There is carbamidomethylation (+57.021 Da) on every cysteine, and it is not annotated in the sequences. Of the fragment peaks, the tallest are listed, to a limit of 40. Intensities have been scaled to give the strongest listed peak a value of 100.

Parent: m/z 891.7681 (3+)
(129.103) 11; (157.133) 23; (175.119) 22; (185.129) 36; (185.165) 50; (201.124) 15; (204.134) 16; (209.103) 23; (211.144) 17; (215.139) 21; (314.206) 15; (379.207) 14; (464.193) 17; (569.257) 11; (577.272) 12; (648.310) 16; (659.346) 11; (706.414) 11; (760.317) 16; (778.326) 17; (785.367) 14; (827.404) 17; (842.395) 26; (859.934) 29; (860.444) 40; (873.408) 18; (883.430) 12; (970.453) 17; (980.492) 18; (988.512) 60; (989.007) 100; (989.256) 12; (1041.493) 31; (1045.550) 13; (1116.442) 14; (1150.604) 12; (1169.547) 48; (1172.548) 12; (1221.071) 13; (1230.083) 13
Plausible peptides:
1) HAQGAICYTTSPVHTLDN[Deamidated]FLELGK - uncertain
Neutral mass: 2672.282 Da
Explained peaks:
(129.103) 11 y(1)-18; (157.133) 23 ?; (175.119) 22 ?; (185.129) 36 ?; (185.165) 50 ?; (201.124) 15 ?; (204.134) 16 y(2); (209.103) 23 b(2); (211.144) 17 ?; (215.139) 21 ?; (314.206) 15 ?; (379.207) 14 ?; (464.193) 17 ?; (569.257) 11 ?; (577.272) 12 ?; (648.310) 16 ?; (659.346) 11 ?; (706.414) 11 y(6); (760.317) 16 ?; (778.326) 17 ?; (785.367) 14 ?; (827.404) 17 ?; (842.395) 26 ?; (859.934) 29 ?; (860.444) 40 ?; (873.408) 18 ?; (883.430) 12 ?; (970.453) 17 ?; (980.492) 18 ?; (988.512) 60 ?; (989.007) 100 ?; (989.256) 12 ?; (1041.493) 31 ?; (1045.550) 13 ?; (1116.442) 14 ?; (1150.604) 12 y(10); (1169.547) 48 ?; (1172.548) 12 ?; (1221.071) 13 ?; (1230.083) 13 ?

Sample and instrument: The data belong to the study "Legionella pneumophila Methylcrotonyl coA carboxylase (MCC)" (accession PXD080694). Species listed for the study: Legionella pneumophila subsp. pneumophila and Legionella pneumophila subsp. pneumophila str. Philadelphia 1. Experimental condition: strain: Philadelphia 1 (ATCC 33152); extract: StrepXT affinity purification, SDS-PAGE gel band. Proteolysis was carried out with trypsin. Acquisition instrument: Orbitrap Exploris 240.